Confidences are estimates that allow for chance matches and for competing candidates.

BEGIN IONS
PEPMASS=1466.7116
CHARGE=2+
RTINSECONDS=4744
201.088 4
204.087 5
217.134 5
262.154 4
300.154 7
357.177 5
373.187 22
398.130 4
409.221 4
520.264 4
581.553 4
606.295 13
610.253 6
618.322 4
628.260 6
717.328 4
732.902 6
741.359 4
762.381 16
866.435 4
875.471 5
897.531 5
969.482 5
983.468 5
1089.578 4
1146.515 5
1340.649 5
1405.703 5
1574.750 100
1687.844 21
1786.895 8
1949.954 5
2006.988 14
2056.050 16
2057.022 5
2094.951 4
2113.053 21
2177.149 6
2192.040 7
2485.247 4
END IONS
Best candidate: TFDTYIGQGYVIPGMDEGLLGVC[Carbamidomethyl]IGEK (prob. 90%)
Modifications: carbamidomethylation on C23; Chemical formula: C131H202N30O42S2; Precursor error: +1.8 ppm; Intensity explained: 58%; Backbone bonds with an ion: 10 of 26; Protein: Peptidyl-prolyl cis-trans isomerase FKBP9 (FKBP9, O95302); Organism: Homo sapiens; Measured neutral mass: 2931.409 Da; Residues whose order the peaks leave open: T1-Y5, G7-Q8, P13-L19, G21-V22, C23-K27
Ions assigned: y(5) (606.295), y(7) (762.381), y(8) (875.471), y(15) (1574.750), y(16) (1687.844), y(17) (1786.895), y(18) (1949.954), y(19) (2006.988), y(21) (2192.040), b(5) (628.260), b(6) (741.359), b(10) (1146.515), b(5)-H2O (610.253), b(12)-H2O (1340.649), EGL internal (300.154)

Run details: Taxonomy: Homo sapiens. Recorded for this sample: strain: HCA2-hTert; material: primary fibroblasts; genotype: ATG7 knockout; treatment: heavy SILAC labeling (13C6 Arg, 13C6 Lys); time: 6 days of labeling; medium: SILAC MEM with 15% dialyzed FBS; setting: confluent quiescent culture. Cleavage enzyme: trypsin. The method of fragmentation was HCD.